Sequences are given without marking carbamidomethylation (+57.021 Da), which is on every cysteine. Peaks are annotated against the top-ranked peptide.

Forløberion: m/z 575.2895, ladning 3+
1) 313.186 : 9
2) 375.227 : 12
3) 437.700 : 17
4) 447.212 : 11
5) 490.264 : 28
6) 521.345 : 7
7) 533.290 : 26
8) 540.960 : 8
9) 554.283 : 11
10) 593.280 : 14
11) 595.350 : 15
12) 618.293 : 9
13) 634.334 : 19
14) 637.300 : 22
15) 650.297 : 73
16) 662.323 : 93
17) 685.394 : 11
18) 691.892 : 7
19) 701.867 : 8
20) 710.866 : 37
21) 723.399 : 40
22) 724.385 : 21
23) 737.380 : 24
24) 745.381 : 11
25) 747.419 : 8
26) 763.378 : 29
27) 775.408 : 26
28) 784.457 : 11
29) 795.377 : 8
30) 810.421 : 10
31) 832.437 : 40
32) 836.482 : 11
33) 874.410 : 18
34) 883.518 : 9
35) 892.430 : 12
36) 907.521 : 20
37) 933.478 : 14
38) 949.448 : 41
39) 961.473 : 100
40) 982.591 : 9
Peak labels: 593.280 y5, 650.297 y6, 763.378 y7, 892.430 y8, 949.448 y9, 533.290 b4, 662.323 b5, 775.408 b6, 832.437 b7, 961.473 b8, 745.381 y7-H2O, 874.410 y8-H2O, 634.334 a5, 747.419 a6, 933.478 a8
Call: RFQTEIGELGTEESK (confidence 99%)
Mods: none | Elemental formula: C73H118N20O28 | Precursor error: +2.4 ppm | Explained intensity: 58% | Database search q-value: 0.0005 | Order not fixed by the main ion series: R1-T4, T11-K15

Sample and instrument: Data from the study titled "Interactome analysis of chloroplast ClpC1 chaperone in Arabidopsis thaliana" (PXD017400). Sample: Arabidopsis thaliana. Conditions of this sample: material: rosette leaf, StrepTactin affinity eluate. For digestion, trypsin was used. Data were collected on Q Exactive.